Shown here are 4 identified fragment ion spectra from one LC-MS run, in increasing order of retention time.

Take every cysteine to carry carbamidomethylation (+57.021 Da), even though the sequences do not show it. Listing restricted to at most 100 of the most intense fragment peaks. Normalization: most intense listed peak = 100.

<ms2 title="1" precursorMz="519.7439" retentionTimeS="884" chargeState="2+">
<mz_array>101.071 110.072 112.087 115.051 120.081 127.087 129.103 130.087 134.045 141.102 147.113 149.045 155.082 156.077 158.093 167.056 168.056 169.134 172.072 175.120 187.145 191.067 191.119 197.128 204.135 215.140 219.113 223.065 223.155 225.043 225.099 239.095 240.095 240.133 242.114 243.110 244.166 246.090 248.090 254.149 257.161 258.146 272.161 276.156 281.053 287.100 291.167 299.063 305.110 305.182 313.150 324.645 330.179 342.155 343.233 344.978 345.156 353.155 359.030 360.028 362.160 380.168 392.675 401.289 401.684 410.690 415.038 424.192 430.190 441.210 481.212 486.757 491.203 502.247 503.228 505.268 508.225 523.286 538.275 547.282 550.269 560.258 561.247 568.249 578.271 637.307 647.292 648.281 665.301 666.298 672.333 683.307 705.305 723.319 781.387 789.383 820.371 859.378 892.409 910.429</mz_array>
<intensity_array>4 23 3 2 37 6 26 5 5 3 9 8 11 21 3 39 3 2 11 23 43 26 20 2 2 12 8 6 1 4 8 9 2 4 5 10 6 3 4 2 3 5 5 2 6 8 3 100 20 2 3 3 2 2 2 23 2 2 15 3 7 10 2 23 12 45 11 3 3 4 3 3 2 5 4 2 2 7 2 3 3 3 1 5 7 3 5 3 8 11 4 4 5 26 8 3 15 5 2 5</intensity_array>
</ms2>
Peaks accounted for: 156.077 y1+ +H | 243.110 y2+ +S | 380.168 y3+ +H | 508.225 y4+ +Q | 666.298 y6+ +SA | 723.319 y7+ +G | 362.160 y7++ | 820.371 y8+ +P | 410.690 y8++ | 219.113 b2+ +FA | 225.099 y2-H2O+ | 491.203 y4-NH3+ | 648.281 y6-H2O+ | 324.645 y6-H2O++ | 705.305 y7-H2O+ | 353.155 y7-H2O++ | 401.684 y8-H2O++ | 191.119 a2+ | 242.114 internal PGS | 313.150 internal APGS | 424.192 internal SAQH | 441.210 internal PGSAQ | 578.271 internal PGSAQH | 101.071 Imm-Q | 110.072 Imm-H | 120.081 Imm-F
First choice: FAPGSAQHSH [confident]

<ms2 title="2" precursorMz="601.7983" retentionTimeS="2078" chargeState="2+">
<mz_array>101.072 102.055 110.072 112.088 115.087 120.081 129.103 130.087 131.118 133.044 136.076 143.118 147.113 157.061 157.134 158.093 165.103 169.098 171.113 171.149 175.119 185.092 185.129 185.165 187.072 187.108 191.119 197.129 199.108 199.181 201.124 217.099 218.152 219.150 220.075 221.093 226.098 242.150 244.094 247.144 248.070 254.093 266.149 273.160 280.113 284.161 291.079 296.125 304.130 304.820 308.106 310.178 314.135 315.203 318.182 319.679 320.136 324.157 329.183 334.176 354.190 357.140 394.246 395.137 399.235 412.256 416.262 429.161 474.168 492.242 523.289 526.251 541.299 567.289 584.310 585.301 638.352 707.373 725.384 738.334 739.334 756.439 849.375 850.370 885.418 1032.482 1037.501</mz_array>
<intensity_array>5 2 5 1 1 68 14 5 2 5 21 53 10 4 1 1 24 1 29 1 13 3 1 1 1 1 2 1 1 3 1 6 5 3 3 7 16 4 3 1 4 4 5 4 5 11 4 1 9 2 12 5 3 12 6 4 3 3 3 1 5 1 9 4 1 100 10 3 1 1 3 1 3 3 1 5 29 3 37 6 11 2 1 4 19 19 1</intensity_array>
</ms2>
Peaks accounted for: 147.113 y1+ +K | 218.152 y2+ +A | 315.203 y3+ +P | 412.256 y4+ +P | 541.299 y5+ +E | 638.352 y6+ +P | 319.679 y6++ | 725.384 y7+ +S | 885.418 y8+ +C | 1032.482 y9+ +F | 171.113 b2+ +AV | 318.182 b3+ +F | 129.103 y1-H2O+ | 130.087 y1-NH3+ | 201.124 y2-NH3+ | 394.246 y4-H2O+ | 523.289 y5-H2O+ | 707.373 y7-H2O+ | 354.190 y7-H2O++ | 143.118 a2+ | 169.098 internal PA | 185.092 internal SP | 219.150 internal VF-CO | 220.075 internal CS-CO | 247.144 internal VF | 248.070 internal CS | 266.149 internal PPA | 280.113 internal FC-CO | 296.125 internal SPE-H2O | 308.106 internal FC | 314.135 internal SPE | 324.157 internal PEP | 395.137 internal FCS | 474.168 internal CSPE | 102.055 Imm-E | 120.081 Imm-F | 133.044 Imm-C(cam)
First choice: AVFCSPEPPAK [confident]

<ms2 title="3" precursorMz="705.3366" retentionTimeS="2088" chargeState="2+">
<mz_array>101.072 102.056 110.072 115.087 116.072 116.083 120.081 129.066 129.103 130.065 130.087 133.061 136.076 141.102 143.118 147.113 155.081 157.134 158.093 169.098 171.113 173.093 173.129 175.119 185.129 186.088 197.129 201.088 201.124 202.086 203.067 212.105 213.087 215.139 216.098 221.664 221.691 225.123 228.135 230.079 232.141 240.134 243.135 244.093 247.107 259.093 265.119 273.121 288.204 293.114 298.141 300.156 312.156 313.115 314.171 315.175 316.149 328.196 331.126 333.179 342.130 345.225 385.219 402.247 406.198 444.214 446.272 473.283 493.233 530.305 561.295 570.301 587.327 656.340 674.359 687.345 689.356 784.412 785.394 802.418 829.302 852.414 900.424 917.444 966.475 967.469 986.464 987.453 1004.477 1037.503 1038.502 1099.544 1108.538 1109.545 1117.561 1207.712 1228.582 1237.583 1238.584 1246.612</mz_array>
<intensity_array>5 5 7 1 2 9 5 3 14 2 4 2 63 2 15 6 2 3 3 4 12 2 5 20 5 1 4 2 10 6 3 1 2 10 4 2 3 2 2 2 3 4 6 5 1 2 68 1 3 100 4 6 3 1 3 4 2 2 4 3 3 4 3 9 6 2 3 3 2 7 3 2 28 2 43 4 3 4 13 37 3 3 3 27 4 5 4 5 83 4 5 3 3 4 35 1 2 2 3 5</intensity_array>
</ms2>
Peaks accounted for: 175.119 y1+ +R | 288.204 y2+ +L | 345.225 y3+ +G | 402.247 y4+ +G | 473.283 y5+ +A | 530.305 y6+ +G | 587.327 y7+ +G | 674.359 y8+ +S | 802.418 y9+ +Q | 917.444 y10+ +D | 1004.477 y11+ +S | 1117.561 y12+ +I | 1246.612 y13+ +E | 293.114 b2+ +YE | 406.198 b3+ +I | 493.233 b4+ +S | 158.093 y1-NH3+ | 328.196 y3-NH3+ | 385.219 y4-NH3+ | 570.301 y7-NH3+ | 784.412 y9-H2O+ | 785.394 y9-NH3+ | 900.424 y10-NH3+ | 986.464 y11-H2O+ | 987.453 y11-NH3+ | 1099.544 y12-H2O+ | 1228.582 y13-H2O+ | 265.119 a2+ | 129.066 internal GA | 173.129 internal IS-CO | 186.088 internal GGA | 201.124 internal IS | 203.067 internal SD | 215.139 internal EI-CO | 216.098 internal QS | 225.123 internal EI-H2O | 228.135 internal GGL | 243.135 internal EI | 244.093 internal DQ | 273.121 internal QSG | 298.141 internal ISD-H2O | 313.115 internal SDQ-H2O | 316.149 internal ISD | 331.126 internal SDQ | 101.072 Imm-Q | 102.056 Imm-E | 136.076 Imm-Y
First choice: YEISDQSGGAGGLR [confident]
Probably mixed in: AVEAANYQDTIGR [z=2] - 171.113 b2+ | 232.141 y2+ | 300.156 b3+ | 446.272 y4+ | 689.356 y6+ | 1037.503 y9+ | 1108.538 y10+ | 1237.583 y11+

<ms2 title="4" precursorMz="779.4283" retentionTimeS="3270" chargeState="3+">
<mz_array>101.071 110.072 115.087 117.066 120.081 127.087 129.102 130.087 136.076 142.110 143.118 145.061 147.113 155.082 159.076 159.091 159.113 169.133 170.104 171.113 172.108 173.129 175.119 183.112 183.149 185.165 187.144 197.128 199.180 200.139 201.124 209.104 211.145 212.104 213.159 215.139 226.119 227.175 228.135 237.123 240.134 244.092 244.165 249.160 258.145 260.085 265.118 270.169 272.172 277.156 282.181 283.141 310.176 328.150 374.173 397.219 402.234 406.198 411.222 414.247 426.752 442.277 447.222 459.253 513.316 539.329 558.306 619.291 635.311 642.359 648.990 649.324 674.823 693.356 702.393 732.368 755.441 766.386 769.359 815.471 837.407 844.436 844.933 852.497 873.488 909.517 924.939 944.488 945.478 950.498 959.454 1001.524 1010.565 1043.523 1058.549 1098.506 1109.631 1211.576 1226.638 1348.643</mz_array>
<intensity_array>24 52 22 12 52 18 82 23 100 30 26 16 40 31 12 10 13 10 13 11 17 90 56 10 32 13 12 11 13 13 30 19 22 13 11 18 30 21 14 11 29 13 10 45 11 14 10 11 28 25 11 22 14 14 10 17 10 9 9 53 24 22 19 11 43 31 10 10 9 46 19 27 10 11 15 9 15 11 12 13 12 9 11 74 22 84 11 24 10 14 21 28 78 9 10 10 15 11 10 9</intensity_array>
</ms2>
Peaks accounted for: 175.119 y1+ +R | 414.247 y4+ +PAA | 513.316 y5+ +V | 642.359 y6+ +E | 755.441 y7+ +I | 852.497 y8+ +P | 426.752 y8++ | 909.517 y9+ +G | 1010.565 y10+ +T | 1109.631 y11+ +V | 277.156 b2+ +IY | 406.198 b3+ +E | 815.471 b7+ | 1001.524 b9+ +EG | 1226.638 b11+ +PQ | 397.219 y4-NH3+ | 249.160 a2+ | 240.134 internal PAA | 258.145 internal VTG | 282.181 internal PLA | 283.141 internal GPQ | 411.222 internal PLAE | 101.071 Imm-Q | 136.076 Imm-Y
First choice: IYEKPLAEGPQVTGPIEVPAAR picked at isotope +1 [fairly confident]

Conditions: Species: Homo sapiens. Experimental condition: material: liver tissue; method: LC-MS/MS, Q Exactive HF. Precursor fragmentation: HCD.